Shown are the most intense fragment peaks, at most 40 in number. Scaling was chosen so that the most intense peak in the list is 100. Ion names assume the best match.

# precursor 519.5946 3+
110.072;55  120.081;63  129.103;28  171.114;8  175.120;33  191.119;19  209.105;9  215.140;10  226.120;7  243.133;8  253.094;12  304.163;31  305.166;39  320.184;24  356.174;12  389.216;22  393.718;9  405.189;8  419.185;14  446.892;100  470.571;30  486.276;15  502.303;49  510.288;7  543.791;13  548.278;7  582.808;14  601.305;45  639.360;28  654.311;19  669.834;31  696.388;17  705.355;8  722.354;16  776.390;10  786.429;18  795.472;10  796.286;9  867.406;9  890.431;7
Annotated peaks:
ion	m/z
y1	175.120
y3	389.216
y4	502.303
y5	639.360
y5++	320.184
y6	786.429
y6++	393.718
y8++	486.276
y9++	543.791
y10++	601.305
y11++	669.834
y11+++	446.892
y12++	705.355
y12+++	470.571
b3	356.174
a2	191.119
int(AH)	209.105
int(HD)	253.094
imm H	110.072
imm F	120.081
Top candidate: FAHDDGKFHLVDR
Estimated probability: 99%
Formula: C70H101N21O20
Calculated monoisotopic mass: 1555.7532 Da
Explained intensity: 68%
Cleavages seen: 10 of 12
Precursor neutral mass: 1555.762 Da
Residues whose order the peaks leave open: G6-K7, V11-D12

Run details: The study's record names Nitratidesulfovibrio vulgaris str. Hildenborough and Methanococcus maripaludis S2. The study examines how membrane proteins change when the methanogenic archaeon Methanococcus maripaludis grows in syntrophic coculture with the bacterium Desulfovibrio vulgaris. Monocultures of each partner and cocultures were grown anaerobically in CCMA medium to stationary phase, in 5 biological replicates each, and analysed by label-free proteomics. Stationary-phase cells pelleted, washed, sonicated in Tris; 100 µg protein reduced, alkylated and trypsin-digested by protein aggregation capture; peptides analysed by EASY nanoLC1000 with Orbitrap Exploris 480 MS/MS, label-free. Protease used: trypsin. Fragmentation by HCD; spectra measured on Orbitrap Exploris 480.